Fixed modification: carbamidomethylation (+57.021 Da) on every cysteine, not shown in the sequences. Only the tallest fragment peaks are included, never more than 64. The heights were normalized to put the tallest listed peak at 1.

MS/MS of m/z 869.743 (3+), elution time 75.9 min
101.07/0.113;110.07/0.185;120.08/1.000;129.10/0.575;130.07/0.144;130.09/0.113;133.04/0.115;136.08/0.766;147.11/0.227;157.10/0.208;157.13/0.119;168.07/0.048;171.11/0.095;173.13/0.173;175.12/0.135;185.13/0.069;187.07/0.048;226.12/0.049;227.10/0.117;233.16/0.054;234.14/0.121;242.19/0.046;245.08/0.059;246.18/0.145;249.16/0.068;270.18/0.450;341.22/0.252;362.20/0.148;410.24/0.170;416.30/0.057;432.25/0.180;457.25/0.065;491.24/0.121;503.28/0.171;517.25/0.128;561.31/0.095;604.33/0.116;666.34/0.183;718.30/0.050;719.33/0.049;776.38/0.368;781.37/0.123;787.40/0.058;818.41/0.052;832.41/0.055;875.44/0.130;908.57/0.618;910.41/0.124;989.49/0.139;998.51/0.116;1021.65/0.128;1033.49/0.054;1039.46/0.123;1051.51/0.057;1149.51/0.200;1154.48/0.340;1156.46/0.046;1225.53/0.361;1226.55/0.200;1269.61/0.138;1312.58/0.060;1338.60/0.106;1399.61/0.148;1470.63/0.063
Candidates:
#1 VAKDFPEYTFAIADEEDYAGEVK - almost certain
PTMs: none | Theoretical neutral mass: 2606.2064 Da | Share of listed intensity explained: 55% | Cleavages seen: 15 of 22 | Taxon: Homo sapiens | Measured neutral mass: 2606.207 Da | Residues the ladder does not order: V1-A2, K3-F5, P6-E7, Y8-T9, F10-A11, G20-E21
What each peak is:
F immonium	120.08
y1-H2O	129.10
y1-NH3	130.09
Y immonium	136.08
y1	147.11
int AI-CO	157.13
b2	171.11
int AI	185.13
int AD	187.07
int PE	227.10
int DE	245.08
y2	246.18
y4	432.25
y5	503.28
b9-H2O²⁺	517.25
b5	561.31
y6	666.34
b14-NH3²⁺	776.38
y7	781.37
b7	787.40
y8	910.41
b9-H2O	1033.49
y9	1039.46
b9	1051.51
y10	1154.48
y11	1225.53
b11	1269.61
y12	1338.60

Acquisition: Sampled organism(s): Homo sapiens. Sample details: material: liver tissue; method: LC-MS/MS, Q Exactive HF. Acquired with HCD fragmentation.